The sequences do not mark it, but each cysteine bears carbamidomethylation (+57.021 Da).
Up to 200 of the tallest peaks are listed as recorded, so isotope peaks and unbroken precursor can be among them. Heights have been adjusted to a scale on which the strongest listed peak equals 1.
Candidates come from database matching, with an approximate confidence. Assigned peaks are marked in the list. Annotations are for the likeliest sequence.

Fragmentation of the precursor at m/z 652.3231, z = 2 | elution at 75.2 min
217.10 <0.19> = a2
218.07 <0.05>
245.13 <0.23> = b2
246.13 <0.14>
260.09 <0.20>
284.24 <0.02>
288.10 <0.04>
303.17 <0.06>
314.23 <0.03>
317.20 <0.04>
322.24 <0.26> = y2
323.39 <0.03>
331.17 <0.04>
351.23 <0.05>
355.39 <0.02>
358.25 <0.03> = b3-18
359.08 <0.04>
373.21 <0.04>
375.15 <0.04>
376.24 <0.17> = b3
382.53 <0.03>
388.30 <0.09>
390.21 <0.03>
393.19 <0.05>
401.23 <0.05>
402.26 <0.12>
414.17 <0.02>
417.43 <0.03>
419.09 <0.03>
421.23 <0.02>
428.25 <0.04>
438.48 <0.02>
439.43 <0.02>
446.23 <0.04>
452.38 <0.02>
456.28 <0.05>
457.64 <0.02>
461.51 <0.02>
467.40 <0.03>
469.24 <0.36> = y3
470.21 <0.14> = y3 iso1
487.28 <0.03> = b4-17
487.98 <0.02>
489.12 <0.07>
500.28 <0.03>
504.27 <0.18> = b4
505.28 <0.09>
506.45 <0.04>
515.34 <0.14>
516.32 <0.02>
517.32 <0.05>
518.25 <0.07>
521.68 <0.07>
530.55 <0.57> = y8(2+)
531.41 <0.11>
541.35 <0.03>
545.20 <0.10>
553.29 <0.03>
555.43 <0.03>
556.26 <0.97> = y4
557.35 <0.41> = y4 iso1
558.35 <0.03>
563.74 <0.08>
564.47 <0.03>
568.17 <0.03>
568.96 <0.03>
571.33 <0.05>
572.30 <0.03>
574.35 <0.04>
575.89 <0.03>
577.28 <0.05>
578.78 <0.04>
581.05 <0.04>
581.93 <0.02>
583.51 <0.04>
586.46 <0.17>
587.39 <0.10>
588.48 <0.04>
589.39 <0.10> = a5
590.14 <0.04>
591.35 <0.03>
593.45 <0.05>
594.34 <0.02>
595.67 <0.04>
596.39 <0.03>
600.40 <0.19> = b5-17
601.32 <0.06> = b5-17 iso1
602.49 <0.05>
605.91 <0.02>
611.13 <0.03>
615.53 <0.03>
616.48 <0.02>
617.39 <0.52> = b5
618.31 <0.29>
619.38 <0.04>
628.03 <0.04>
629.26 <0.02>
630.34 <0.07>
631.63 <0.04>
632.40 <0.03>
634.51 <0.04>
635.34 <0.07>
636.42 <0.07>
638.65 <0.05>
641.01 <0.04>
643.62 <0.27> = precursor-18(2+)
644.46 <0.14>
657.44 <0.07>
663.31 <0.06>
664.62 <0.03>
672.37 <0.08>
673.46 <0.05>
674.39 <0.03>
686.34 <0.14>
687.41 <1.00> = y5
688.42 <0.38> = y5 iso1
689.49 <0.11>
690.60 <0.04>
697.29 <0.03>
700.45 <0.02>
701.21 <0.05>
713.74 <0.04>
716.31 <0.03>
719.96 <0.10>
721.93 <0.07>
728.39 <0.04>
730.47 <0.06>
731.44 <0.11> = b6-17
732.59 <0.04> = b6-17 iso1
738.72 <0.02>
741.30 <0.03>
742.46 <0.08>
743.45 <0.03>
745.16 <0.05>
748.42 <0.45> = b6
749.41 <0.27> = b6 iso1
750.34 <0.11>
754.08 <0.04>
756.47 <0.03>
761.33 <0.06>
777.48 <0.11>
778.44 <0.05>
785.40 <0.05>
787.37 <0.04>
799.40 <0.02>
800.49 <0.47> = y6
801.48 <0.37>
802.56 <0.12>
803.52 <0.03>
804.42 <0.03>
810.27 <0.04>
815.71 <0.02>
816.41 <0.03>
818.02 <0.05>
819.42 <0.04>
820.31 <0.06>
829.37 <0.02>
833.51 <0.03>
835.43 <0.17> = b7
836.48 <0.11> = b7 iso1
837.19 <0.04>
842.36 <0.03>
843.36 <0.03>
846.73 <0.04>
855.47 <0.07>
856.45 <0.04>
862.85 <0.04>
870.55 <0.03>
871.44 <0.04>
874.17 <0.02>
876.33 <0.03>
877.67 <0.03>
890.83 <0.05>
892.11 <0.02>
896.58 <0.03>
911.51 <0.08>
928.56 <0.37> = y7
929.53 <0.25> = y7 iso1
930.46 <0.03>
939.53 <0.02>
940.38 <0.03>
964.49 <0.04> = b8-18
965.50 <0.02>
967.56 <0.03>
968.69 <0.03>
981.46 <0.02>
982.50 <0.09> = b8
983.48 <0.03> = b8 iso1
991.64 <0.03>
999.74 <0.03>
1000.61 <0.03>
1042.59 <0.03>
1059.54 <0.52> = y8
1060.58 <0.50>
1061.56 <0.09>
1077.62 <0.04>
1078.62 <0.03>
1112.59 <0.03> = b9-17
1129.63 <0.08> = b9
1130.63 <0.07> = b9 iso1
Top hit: LMMQLMSFFR
How sure: 0.99
Not ruled out: none close
Mass error: +2.3 ppm
Matched intensity: 51%
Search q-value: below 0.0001
Precursor neutral mass: 1302.632 Da
Order taken from the database: L1-M2

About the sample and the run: Organism: Cutibacterium granulosum DSM 20700. Enzyme used for proteolysis: trypsin. The instrument in this experiment was Orbitrap Fusion Lumos; ions were fragmented by CID. Fragment masses are of low resolution, good to about 0.5 m/z.